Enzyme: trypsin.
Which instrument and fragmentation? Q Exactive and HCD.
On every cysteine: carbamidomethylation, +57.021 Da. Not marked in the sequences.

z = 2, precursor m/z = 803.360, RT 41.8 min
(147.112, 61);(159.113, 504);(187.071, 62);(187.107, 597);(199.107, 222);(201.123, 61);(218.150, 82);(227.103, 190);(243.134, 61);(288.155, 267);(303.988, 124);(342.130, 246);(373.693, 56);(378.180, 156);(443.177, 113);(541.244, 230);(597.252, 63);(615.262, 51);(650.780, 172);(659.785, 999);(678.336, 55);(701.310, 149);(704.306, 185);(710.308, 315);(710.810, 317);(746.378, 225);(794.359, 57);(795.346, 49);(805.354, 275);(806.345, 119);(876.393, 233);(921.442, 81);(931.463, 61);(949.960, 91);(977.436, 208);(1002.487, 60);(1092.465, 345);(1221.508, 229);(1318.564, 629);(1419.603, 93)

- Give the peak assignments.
  147.112  y1 +K
218.150  y2 +A
378.180  y3 +C
541.244  y4 +Y
704.306  y5 +Y
805.354  y6 +T
876.393  y7 +A
977.436  y8 +T
1092.465  y9 +D
1221.508  y10 +E
1318.564  y11 +P
659.785  y11²⁺
1419.603  y12 +T
710.308  y12²⁺
187.107  b2 +SV
288.155  b3 +T
201.123  y2-NH3
650.780  y11-H2O²⁺
159.113  a2
794.359  parent-H2O²⁺
199.107  int(TP)
227.103  int(PE)
342.130  int(PED)
443.177  int(TPED)
615.262  int(PEDTAT)
710.810  y12²⁺+i

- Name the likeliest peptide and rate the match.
  SVTPEDTATYYCAK
Assignment confidence: 99%
Close rivals: none

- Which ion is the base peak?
  The peak at m/z 659.785 comes from y11²⁺, that is, the last 11 residues (PEDTATYYCAK), charge 2+.

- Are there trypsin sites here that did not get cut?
  Zero missed sites.

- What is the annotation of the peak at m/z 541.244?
  m/z 541.244 corresponds to y4, i.e. the last 4 residues (YCAK), charge 1+.